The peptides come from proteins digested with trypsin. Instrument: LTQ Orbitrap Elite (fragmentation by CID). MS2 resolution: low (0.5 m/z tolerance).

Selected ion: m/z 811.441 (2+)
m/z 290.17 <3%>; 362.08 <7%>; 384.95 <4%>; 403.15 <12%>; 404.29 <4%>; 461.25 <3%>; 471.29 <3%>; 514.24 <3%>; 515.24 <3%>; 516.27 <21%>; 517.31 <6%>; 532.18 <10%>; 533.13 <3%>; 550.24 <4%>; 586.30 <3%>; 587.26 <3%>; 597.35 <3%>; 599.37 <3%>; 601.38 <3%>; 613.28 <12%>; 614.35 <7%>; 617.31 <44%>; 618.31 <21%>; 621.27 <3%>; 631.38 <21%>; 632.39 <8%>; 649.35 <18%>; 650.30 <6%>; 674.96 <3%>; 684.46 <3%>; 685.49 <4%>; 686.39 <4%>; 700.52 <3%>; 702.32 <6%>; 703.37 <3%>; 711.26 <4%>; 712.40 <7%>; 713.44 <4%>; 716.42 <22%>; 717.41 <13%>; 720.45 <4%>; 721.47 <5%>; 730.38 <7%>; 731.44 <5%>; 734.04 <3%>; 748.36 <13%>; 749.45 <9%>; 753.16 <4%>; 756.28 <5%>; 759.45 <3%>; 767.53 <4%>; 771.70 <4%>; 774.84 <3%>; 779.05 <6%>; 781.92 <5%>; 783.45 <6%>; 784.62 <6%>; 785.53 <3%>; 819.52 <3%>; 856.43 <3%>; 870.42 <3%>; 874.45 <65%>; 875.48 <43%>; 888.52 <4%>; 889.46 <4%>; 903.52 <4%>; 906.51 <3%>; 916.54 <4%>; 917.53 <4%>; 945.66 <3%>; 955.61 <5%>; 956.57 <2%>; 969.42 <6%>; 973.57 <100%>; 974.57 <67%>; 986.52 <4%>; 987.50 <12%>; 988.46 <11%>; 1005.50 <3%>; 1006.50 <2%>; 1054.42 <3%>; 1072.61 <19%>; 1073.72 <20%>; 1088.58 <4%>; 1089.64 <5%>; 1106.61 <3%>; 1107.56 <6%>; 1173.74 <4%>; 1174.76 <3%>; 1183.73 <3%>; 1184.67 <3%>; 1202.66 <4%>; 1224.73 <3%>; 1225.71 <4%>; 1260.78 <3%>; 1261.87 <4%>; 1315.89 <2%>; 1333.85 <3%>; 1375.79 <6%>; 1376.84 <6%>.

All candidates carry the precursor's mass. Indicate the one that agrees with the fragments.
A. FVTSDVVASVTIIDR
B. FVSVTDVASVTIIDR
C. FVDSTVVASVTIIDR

Pick C, FVDSTVVASVTIIDR. Count of matched b and y ions: 16 for A, 15 for B and 20 for C.

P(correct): 0.99
Identified fragments: {"y(2)": 290.17, "b(3)": 362.08, "y(3)": 403.15, "y(3) iso1": 404.29, "y(4)": 516.27, "y(4) iso1": 517.31, "b(5)-H2O": 532.18, "b(5)-H2O iso1": 533.13, "b(5)": 550.24, "y(5)-H2O": 599.37, "y(5)": 617.31, "y(5) iso1": 618.31, "a(6)": 621.27, "b(6)": 649.35, "b(6) iso1": 650.30, "y(6)": 716.42, "y(6) iso1": 717.41, "b(7)-H2O": 730.38, "b(7)": 748.36, "b(8)": 819.52, "y(8)-H2O": 856.43, "y(8)": 874.45, "y(8) iso1": 875.48, "b(9)-H2O": 888.52, "b(9)": 906.51, "y(9)-H2O": 955.61, "y(9)": 973.57, "y(9) iso1": 974.57, "b(10)-H2O": 987.50, "b(10)": 1005.50, "y(10)": 1072.61, "b(11)-H2O": 1088.58, "b(11)": 1106.61, "y(11)": 1173.74, "y(11) iso1": 1174.76, "y(12)": 1260.78, "y(13)": 1375.79}